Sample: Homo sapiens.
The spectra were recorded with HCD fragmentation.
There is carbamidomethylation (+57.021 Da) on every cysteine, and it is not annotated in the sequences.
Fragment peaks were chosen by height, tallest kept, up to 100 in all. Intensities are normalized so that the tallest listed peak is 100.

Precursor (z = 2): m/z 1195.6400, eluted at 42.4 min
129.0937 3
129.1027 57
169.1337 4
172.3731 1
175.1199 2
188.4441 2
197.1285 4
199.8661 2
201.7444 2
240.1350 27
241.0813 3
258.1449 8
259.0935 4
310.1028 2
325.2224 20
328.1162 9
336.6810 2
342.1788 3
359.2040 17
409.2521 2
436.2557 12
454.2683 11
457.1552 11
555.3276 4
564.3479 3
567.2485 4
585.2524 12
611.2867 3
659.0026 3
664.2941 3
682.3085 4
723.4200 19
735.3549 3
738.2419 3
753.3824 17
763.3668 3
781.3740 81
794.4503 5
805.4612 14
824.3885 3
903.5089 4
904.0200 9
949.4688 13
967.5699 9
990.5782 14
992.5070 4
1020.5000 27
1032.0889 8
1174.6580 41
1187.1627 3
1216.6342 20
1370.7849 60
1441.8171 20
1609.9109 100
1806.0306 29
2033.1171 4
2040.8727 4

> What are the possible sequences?
[Gln->pyro-Glu]-QSEEKPVPAAPVPSPVAPAPVPSR 99%

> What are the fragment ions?
y1 = 175.1199, y3 = 359.2040, y5 = 555.3276, y7 = 723.4200, y8 = 794.4503, y10 = 990.5782, y12 = 1174.6580, y14 = 1370.7849, y15 = 1441.8171, y17 = 1609.9109, y17²⁺ = 805.4612, y19 = 1806.0306, y19²⁺ = 903.5089, y20²⁺ = 967.5699, y21²⁺ = 1032.0889, b3 = 328.1162, b4 = 457.1552, b5 = 585.2524, b6 = 682.3085, b7 = 781.3740, b9 = 949.4688, b10 = 1020.5000, b12 = 1216.6342, y3-NH3 = 342.1788, b3-H2O = 310.1028, b5-H2O = 567.2485, b6-H2O = 664.2941, b7-H2O = 763.3668, a7 = 753.3824, a10 = 992.5070, PV-CO internal = 169.1337, PV internal = 197.1285, PAA internal = 240.1350, EE-H2O internal = 241.0813, EK internal = 258.1449, EE internal = 259.0935, KPV internal = 325.2224, PVPAA internal = 436.2557, EKPV internal = 454.2683

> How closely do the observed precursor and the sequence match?
m/z calculated: 1195.6394. Resulting error: +0.5 ppm.

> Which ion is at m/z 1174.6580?
That's y12 at m/z 1174.6580, in other words the last 12 residues (PSPVAPAPVPSR), charge 1+.

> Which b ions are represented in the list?
b3, b4, b5, b6, b7, b9, b10 and b12.